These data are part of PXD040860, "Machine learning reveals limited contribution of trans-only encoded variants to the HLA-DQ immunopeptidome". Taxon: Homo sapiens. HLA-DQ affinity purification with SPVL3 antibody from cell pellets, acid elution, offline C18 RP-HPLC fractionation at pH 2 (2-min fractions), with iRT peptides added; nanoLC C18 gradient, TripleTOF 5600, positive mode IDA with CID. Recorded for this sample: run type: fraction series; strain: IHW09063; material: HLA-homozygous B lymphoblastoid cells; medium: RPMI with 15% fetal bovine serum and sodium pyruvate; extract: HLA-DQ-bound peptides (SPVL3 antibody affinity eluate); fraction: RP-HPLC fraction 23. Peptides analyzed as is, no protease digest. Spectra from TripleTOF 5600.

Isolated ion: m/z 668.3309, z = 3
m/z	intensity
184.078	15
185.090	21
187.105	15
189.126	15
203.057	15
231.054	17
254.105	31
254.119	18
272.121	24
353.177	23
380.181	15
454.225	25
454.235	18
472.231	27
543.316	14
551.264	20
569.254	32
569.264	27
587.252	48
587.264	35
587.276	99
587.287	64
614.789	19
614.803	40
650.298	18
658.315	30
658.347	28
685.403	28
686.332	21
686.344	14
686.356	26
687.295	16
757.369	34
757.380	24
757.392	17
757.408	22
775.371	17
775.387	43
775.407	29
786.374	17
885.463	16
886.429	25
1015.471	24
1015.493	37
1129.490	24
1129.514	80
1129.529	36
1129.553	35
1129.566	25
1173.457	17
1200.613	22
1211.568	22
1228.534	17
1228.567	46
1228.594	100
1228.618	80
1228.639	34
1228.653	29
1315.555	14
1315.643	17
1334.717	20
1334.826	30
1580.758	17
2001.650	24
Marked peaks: 189.126 is y2 | 775.387 is y8 | 231.054 is b2 | 472.231 is b4 | 658.315 is b5 | 757.392 is b6 | 886.429 is b7 | 1015.471 is b8 | 1129.514 is b9 | 1228.594 is b10 | 614.789 is b10 2+ | 757.369 is y8-H2O | 1228.567 is y12-H2O | 454.225 is b4-H2O | 1211.568 is b10-NH3 | 1580.758 is b14-H2O | 272.121 is int PSS | 587.264 is int PSSVTD
Candidates, best first:
1) DDLKWVEENVPSSVTDVA | confident, 99%
Molecular formula: C87H135N21O33
Bonds covered: 9 of 17
Protein match: Transmembrane protein 87A (TMEM87A, Q8NBN3)
Residues the ladder does not order: L3-K4, P11-D16, V17-A18